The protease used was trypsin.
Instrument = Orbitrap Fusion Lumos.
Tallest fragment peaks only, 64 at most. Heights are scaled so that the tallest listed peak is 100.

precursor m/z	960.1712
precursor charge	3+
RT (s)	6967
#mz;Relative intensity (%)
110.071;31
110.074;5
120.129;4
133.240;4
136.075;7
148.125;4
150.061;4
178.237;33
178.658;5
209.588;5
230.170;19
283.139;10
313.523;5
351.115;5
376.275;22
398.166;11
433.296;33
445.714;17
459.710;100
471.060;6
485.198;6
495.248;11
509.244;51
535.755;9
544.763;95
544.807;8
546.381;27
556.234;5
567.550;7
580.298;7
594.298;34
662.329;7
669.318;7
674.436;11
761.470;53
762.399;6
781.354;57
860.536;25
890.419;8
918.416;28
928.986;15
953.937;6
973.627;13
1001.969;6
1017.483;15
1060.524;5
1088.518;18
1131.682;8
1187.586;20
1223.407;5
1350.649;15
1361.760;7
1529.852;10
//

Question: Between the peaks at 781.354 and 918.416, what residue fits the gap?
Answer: The spacing comes out at 137.062. That corresponds to histidine (H), residue mass 137.059.

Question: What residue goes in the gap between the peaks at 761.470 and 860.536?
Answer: Peak-to-peak difference 99.066; matches valine (V), residue mass 99.068.

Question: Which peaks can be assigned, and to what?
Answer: 376.275: y(1) +K[TMT6plex], 433.296: y(2) +G, 546.381: y(3) +L, 674.436: y(4) +Q, 761.470: y(5) +S, 860.536: y(6) +V, 973.627: y(7) +L, 1131.682: y(9) +SA, 781.354: b(5), 918.416: b(6) +H, 459.710: b(6)^2, 1017.483: b(7) +V, 509.244: b(7)^2, 1088.518: b(8) +A, 544.763: b(8)^2, 1187.586: b(9) +V, 594.298: b(9)^2, 1350.649: b(10) +Y, 535.755: b(8)-H2O^2, 890.419: a(6), 1060.524: a(8), 283.139: int. PAN, 398.166: int. PAND, 485.198: int. PANDS, 556.234: int. PANDSA, 110.071: imm(H), 136.075: imm(Y), 230.170: tag ion

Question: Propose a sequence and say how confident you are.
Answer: [TMT6plex]-YESGDHVAVYPANDSALVSQLGK[TMT6plex], 99%

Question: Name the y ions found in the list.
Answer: y1, y2, y3, y4, y5, y6, y7 and y9.

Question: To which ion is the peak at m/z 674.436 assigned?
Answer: m/z 674.436 represents y(4), namely the last 4 residues (QLGK), charge 1+.

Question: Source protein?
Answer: NADPH--cytochrome P450 reductase (POR, A0ABI7WFJ3), residues 436 to 458.